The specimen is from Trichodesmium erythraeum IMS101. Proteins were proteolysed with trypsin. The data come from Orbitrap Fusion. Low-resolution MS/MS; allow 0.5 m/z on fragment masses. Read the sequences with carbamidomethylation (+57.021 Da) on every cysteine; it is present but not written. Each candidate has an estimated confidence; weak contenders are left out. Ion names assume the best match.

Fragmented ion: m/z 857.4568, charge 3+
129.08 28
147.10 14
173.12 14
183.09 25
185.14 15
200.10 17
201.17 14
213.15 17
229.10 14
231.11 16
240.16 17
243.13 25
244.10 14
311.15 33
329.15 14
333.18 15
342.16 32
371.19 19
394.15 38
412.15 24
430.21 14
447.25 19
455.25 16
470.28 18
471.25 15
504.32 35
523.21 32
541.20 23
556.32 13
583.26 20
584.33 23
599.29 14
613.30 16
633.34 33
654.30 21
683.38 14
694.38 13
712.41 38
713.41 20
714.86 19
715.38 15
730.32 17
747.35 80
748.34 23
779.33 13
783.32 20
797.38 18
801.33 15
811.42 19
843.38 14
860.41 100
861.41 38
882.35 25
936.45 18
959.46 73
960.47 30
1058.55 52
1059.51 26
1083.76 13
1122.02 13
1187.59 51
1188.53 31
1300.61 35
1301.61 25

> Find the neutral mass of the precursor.
First m/z − 1.00728, then × 3: 2569.349 Da.

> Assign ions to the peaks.
147.10 [y1], 333.18 [y3], 447.25 [y4], 504.32 [y5], 633.34 [y6], 747.35 [y7], 860.41 [y8], 959.46 [y9], 1058.55 [y10], 1187.59 [y11], 1300.61 [y12], 714.86 [y13 2+], 779.33 [y14 2+], 1122.02 [y20 2+], 329.15 [b3], 801.33 [b7], 129.08 [y1-H2O], 229.10 [y2-NH3], 730.32 [y7-NH3], 843.38 [y8-NH3], 183.09 [b2-H2O], 311.15 [b3-H2O], 412.15 [b4-H2O], 541.20 [b5-H2O], 654.30 [b6-H2O], 783.32 [b7-H2O], 882.35 [b8-H2O], 683.38 [b12-H2O 2+], 797.38 [b14-H2O 2+], 173.12 [a2], 430.21 [b4 or y4-NH3], 748.34 [y7 isotope], 861.41 [y8 isotope], 960.47 [y9 isotope], 1059.51 [y10 isotope], 1188.53 [y11 isotope], 1301.61 [y12 isotope]

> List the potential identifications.
  EAQTELEVLEKLEVVLNEGNSVK	99%

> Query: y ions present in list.
y1, y3, y4, y5, y6, y7, y8, y9, y10, y11, y12, y13, y14 and y20.